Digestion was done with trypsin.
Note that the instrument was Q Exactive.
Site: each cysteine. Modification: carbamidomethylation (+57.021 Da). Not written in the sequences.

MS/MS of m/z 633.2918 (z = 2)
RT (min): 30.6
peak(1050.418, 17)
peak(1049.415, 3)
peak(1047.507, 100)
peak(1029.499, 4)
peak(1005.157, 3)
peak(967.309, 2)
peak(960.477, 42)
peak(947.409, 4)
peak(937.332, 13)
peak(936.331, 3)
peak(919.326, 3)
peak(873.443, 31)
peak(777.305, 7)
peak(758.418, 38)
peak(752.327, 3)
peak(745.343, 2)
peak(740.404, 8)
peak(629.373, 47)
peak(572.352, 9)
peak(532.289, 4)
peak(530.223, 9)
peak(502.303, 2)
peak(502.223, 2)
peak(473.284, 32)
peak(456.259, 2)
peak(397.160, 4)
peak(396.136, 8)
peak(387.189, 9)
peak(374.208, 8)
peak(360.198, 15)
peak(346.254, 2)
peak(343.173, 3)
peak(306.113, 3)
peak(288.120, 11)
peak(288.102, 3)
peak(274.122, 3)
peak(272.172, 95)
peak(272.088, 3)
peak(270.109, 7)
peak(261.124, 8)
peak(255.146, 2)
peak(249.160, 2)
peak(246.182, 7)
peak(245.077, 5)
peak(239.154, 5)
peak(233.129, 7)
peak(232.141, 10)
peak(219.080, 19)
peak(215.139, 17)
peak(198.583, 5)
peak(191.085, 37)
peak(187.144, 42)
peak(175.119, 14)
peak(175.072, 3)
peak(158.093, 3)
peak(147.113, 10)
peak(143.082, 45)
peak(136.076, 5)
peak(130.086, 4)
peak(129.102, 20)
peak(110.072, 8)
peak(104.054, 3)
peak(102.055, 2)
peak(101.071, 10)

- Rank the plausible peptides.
  1. SMSSDEGVIQGR: confident, 99%

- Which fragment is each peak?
  175.119	y1
232.141	y2
360.198	y3
473.284	y4
572.352	y5
629.373	y6
758.418	y7
873.443	y8
960.477	y9
1047.507	y10
219.080	b2
306.113	b3
158.093	y1-NH3
343.173	y3-NH3
456.259	y4-NH3
740.404	y7-H2O
1029.499	y10-H2O
288.102	b3-H2O
191.085	a2
175.072	int SS
245.077	int DE
101.071	imm(Q)
102.055	imm(E)
104.054	imm(M)

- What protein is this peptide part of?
  Flagellar filament outer layer protein FlaA (FUT82_03555, A0A0B7GZY4, Treponema phagedenis), residues 69 to 80 (shared; other genes: 1).